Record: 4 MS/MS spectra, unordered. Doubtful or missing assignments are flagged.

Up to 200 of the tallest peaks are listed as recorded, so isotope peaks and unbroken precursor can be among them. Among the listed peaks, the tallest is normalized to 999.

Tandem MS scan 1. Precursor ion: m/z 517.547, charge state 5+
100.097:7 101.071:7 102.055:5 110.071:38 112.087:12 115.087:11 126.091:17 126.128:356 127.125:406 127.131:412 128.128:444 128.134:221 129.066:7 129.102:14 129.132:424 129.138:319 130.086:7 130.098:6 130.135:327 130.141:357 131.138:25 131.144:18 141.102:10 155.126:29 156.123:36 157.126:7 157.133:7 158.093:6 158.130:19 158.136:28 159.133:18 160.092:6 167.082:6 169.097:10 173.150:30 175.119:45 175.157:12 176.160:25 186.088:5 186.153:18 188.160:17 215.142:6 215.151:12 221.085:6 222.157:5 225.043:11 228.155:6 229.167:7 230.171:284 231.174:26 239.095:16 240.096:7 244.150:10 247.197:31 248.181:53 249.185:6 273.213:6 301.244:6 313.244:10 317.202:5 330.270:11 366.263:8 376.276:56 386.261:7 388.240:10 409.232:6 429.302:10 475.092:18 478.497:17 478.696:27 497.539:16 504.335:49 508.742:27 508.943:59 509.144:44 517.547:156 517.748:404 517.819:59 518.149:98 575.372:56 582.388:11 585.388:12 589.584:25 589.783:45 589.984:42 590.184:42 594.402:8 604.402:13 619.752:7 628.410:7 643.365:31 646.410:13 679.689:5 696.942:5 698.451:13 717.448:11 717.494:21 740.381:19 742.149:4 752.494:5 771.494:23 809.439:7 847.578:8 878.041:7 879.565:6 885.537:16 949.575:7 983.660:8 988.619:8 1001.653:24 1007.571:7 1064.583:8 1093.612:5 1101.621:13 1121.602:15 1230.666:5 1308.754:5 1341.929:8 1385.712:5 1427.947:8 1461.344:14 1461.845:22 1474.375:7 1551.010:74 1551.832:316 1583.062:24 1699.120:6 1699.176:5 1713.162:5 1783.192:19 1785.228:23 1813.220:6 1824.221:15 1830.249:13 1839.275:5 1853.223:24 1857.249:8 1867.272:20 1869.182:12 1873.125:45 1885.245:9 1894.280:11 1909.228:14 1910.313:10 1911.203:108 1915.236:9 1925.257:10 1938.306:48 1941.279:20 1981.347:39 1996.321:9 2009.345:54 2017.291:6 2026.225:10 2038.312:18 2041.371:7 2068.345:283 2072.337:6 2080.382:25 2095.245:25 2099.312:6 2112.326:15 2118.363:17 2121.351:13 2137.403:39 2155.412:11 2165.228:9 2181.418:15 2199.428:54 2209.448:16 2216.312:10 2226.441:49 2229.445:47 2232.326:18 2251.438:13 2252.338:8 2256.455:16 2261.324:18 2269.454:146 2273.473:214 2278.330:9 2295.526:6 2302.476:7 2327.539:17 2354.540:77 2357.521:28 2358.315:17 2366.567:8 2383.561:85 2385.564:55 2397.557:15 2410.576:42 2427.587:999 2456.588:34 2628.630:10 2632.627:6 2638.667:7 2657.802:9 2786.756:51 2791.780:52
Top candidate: (tmt)-KAGGTK(tmt)PK(tmt)K(tmt)PVGAAK(tmt) (prob. 60%) or K(tmt)AGGTK(tmt)PK(tmt)K(tmt)PVGAAK(tmt) (prob. 15%)
The site of the modification is ambiguous.
Ion assignments under the best match: 126.128 reporter, 127.125 reporter, 127.131 reporter, 128.128 reporter, 128.134 reporter, 129.132 reporter, 129.138 reporter, 130.135 reporter, 130.141 reporter, 131.138 reporter, 131.144 reporter, 230.171 intact tag, 231.174 intact tag M+1, 330.270 a1, 376.276 y1, 429.302 b2, 517.547 precursor^5, 517.748 precursor^5 M+1, 575.372 y4, 771.494 y6, 1001.653 b6, 1583.062 y9, 1785.228 a9, 1813.220 b9, 1981.347 a11, 2009.345 b11, 2041.371 y11, 2080.382 y12-H2O, 2137.403 b13, 2155.412 y13, 2226.441 y14

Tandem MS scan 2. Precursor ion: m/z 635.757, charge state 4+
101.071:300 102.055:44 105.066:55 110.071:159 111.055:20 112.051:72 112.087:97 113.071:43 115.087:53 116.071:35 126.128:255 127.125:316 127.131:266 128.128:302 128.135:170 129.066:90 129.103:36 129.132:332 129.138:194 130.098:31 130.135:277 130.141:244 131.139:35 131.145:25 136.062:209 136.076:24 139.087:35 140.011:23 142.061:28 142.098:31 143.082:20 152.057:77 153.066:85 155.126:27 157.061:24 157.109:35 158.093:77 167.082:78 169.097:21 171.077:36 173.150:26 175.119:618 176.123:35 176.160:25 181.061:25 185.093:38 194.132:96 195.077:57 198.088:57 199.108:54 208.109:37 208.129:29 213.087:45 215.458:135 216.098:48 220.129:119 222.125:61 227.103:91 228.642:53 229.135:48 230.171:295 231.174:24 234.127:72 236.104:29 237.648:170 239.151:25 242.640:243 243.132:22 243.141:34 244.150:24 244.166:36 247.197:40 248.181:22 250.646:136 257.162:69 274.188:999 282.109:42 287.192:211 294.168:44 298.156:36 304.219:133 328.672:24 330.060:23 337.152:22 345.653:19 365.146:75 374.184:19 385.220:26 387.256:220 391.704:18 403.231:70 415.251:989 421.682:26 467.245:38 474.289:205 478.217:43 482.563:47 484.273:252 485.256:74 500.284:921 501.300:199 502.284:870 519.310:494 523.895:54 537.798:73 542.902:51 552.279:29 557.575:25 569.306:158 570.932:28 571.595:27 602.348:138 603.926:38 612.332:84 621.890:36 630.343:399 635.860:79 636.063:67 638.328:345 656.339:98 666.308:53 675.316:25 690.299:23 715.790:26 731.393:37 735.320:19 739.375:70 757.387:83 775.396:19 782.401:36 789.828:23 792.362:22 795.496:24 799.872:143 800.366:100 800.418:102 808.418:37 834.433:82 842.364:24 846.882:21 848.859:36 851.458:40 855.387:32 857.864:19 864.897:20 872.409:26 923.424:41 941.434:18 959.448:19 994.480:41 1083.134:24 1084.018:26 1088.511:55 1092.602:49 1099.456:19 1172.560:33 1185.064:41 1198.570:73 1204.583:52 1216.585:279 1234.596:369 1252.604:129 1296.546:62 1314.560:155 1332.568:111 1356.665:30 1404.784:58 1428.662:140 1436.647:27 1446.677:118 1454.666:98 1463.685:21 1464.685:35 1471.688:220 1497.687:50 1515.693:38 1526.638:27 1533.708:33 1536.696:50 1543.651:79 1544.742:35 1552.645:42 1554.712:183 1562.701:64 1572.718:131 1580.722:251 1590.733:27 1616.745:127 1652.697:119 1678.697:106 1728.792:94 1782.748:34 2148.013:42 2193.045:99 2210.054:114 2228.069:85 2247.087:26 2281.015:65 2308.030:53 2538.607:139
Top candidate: (tmt)-GQSQTS(ph)PDHRS(ph)DTSS(ph)PEVR (prob. 75%) or (tmt)-GQSQT(ph)S(ph)PDHRSDTSS(ph)PEVR (prob. 10%) or (tmt)-GQSQT(ph)SPDHRS(ph)DTSS(ph)PEVR (prob. 10%)
The site of the modification is ambiguous.
Ion assignments under the best match: 101.071 imm Q, 102.055 imm E, 110.071 imm H, 112.087 imm R-NH3, 126.128 reporter, 127.125 reporter, 127.131 reporter, 128.128 reporter, 128.135 reporter, 129.132 reporter, 129.138 reporter, 130.135 reporter, 130.141 reporter, 131.139 reporter, 131.145 reporter, 157.109 y1-H2O, 158.093 y1-NH3, 175.119 y1, 176.123 y1 M+1, 185.093 int(PD-CO), 198.088 int(QS-H2O), 199.108 int(PE-CO), 213.087 int(PD), 216.098 int(QS), 227.103 int(PE), 230.171 intact tag, 231.174 intact tag M+1, 250.646 y4++, 257.162 y2-NH3, 274.188 y2, 287.192 b1, 294.168 int(HR), 328.672 y6-H3PO4++, 385.220 y3-H2O, 387.256 a2, 403.231 y3, 415.251 b2, 474.289 a3, 484.273 b3-H2O, 485.256 b3-NH3, 500.284 y4, 502.284 b3, 569.306 y5-H3PO4, 602.348 a4, 612.332 b4-H2O, 630.343 b4, 656.339 y6-H3PO4, 731.393 b5, 757.387 y7-H3PO4, 800.418 b6-H3PO4, 872.409 y8-H3PO4, 1332.568 y11-H3PO4

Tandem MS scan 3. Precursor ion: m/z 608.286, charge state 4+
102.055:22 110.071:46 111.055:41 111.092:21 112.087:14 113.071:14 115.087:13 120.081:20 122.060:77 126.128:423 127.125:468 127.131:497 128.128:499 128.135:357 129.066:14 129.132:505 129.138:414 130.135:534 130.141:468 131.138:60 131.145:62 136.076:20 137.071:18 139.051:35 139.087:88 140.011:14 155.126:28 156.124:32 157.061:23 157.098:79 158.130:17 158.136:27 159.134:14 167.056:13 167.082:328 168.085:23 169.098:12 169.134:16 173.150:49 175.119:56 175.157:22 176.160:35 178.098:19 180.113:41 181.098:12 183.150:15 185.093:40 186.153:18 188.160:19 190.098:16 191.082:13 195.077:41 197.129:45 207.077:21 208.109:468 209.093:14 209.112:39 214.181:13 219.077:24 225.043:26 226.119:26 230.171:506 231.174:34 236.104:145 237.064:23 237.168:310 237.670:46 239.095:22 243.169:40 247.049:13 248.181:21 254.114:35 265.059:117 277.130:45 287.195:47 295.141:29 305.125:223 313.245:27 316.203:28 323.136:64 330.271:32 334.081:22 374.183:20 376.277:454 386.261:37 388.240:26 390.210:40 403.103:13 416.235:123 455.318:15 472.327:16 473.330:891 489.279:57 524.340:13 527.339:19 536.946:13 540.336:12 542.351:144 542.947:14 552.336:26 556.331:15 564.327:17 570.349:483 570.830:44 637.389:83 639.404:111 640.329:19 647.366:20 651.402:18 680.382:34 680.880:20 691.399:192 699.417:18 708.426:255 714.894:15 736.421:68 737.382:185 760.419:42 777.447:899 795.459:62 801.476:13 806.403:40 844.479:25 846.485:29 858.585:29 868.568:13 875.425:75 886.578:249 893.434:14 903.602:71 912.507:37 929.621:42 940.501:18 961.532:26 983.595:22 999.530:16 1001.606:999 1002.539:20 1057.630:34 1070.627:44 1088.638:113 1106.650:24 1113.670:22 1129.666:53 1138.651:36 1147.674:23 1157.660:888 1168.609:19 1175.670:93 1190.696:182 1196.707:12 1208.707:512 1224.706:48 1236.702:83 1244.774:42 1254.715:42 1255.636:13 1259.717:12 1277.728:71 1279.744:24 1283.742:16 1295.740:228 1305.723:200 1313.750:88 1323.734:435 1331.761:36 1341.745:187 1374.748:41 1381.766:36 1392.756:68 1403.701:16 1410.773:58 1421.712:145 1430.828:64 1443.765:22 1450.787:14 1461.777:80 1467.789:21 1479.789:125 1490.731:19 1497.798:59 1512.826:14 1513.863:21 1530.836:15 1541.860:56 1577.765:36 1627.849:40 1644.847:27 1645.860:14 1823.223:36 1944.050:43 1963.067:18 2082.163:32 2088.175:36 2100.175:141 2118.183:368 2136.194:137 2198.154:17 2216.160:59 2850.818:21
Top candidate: (tmt)-GEIK(tmt)DSSPSS(ph)S(ph)PS(ph)PK(tmt) (prob. 70%) or (tmt)-GEIK(tmt)DSSPS(ph)SS(ph)PS(ph)PK(tmt) (prob. 15%) or (tmt)-GEIK(tmt)DSS(ph)PSSS(ph)PS(ph)PK(tmt) (prob. 10%)
The site of the modification is ambiguous.
Ion assignments under the best match: 102.055 imm E, 126.128 reporter, 127.125 reporter, 127.131 reporter, 128.128 reporter, 128.135 reporter, 129.132 reporter, 129.138 reporter, 130.135 reporter, 130.141 reporter, 131.138 reporter, 131.145 reporter, 230.171 intact tag, 231.174 intact tag M+1, 237.168 y2++, 237.670 y2++ M+1, 287.195 b1, 376.277 y1, 388.240 a2, 416.235 b2, 455.318 y2-H2O, 473.330 y2, 542.351 y3-H3PO4, 639.404 y4-H3PO4, 640.329 y3, 680.382 b9++, 680.880 b9++ M+1, 714.894 b10-H3PO4++, 737.382 y4, 806.403 y5-H3PO4, 858.585 a4, 868.568 b4-H2O, 886.578 b4, 983.595 b5-H2O, 1001.606 b5, 1070.627 b6-H2O, 1088.638 b6, 1147.674 a7, 1157.660 b7-H2O, 1175.670 b7, 1254.715 b8-H2O, 1341.745 b9-H2O

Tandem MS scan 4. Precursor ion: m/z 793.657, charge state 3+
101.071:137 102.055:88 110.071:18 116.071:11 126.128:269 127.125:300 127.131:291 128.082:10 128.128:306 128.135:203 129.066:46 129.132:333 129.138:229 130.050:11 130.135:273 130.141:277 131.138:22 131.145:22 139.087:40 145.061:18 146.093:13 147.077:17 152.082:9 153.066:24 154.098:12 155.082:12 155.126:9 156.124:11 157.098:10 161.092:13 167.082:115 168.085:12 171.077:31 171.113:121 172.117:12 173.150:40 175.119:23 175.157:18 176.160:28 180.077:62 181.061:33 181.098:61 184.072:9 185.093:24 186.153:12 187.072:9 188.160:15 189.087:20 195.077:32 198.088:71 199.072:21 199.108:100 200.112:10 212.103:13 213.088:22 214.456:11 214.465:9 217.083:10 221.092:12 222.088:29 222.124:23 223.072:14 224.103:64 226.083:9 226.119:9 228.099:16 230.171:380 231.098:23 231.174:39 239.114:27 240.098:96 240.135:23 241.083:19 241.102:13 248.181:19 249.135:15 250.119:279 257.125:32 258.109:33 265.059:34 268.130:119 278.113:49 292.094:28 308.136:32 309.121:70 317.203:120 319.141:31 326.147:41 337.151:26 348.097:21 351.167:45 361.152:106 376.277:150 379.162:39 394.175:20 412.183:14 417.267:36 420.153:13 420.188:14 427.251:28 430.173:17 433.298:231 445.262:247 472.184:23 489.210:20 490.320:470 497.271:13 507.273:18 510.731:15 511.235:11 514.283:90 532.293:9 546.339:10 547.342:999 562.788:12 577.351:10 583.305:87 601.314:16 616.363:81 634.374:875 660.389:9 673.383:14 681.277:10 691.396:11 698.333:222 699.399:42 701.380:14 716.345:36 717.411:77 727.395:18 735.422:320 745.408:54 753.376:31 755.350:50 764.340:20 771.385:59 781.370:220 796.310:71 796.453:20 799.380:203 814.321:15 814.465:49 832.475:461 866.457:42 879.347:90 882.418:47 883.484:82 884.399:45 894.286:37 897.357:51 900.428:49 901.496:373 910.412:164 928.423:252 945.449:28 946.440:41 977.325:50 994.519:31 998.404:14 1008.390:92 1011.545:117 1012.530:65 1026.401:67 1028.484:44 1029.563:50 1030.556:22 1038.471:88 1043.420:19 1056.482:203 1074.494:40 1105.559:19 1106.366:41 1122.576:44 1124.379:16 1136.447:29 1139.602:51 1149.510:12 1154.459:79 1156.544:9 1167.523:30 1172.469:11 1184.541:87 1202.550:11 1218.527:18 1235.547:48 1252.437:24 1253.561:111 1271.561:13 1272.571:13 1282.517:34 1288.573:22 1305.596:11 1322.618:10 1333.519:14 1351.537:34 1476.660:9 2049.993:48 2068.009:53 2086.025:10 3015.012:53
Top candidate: (tmt)-SQS(ph)S(ph)DTEQQS(ph)PTSGGGK(tmt) (prob. 90%)
Ion assignments: 101.071 imm Q, 102.055 imm E, 126.128 reporter, 127.125 reporter, 127.131 reporter, 128.128 reporter, 128.135 reporter, 129.132 reporter, 129.138 reporter, 130.135 reporter, 130.141 reporter, 131.138 reporter, 131.145 reporter, 145.061 int(SG), 161.092 int(TS-CO), 171.077 int(TS-H2O), 171.113 int(PT-CO), 172.117 int(PT-CO) M+1, 181.098 int(PT-H2O), 189.087 int(TS), 199.072 int(DT-H2O), 199.108 int(PT), 200.112 int(PT) M+1, 213.088 int(TE-H2O), 217.083 int(DT), 230.171 intact tag, 231.098 int(TE), 231.174 intact tag M+1, 240.098 int(EQ-H2O), 241.102 int(EQ-H2O) M+1, 257.125 int(QQ), 258.109 int(EQ), 265.059 int(S(ph)P), 317.203 b1, 376.277 y1, 417.267 a2, 427.251 b2-H2O, 433.298 y2, 445.262 b2, 490.320 y3, 514.283 b3-H3PO4, 547.342 y4, 616.363 y5-H2O, 634.374 y5, 681.277 b4-H3PO4, 717.411 y6-H2O, 735.422 y6, 796.310 b5-H3PO4, 814.465 y7-H2O, 832.475 y7, 894.286 b5, 897.357 b6-H3PO4, 901.496 y8-H3PO4, 977.325 b6-H2O, 1026.401 b7-H3PO4, 1029.563 y9-H3PO4, 1106.366 b7-H2O, 1124.379 b7, 1154.459 b8-H3PO4, 1252.437 b8, 1282.517 b9-H3PO4

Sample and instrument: This one is from Homo sapiens. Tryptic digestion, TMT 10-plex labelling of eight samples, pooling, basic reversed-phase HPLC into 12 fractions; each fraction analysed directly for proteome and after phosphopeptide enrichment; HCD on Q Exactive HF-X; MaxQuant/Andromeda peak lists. Proteins were digested with trypsin. Acquisition was done on Q Exactive HF-X. Where isotope peaks gave a fragment's charge, it was converted to its singly charged m/z.